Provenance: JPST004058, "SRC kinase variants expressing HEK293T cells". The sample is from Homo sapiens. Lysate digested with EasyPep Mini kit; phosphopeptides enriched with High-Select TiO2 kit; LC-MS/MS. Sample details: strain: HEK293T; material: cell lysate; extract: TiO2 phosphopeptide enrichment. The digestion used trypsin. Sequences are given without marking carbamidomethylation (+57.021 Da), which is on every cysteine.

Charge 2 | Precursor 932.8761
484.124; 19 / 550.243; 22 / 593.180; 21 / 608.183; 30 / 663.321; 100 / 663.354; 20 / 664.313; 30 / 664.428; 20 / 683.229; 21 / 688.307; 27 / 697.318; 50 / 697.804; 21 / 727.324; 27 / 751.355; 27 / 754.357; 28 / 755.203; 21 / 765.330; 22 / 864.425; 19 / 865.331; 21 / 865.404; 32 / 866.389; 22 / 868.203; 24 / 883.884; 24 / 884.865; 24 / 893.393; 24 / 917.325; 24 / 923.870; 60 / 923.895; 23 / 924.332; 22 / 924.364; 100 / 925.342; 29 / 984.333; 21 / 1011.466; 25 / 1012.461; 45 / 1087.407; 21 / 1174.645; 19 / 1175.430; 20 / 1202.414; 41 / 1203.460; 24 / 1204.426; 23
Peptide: GY(ph)GGGPGGGNFGGSPGYGGGR
Assignment confidence: 60%
Peak assignments: 663.321 = y7, 1011.466 = y11, 697.318 = y16++, 688.307 = y16-H2O++, 608.183 = b7-H2O, 984.333 = b11-NH3, 883.884 = precursor-H3PO4++, 923.870 = precursor-H2O++, 924.364 = precursor-NH3++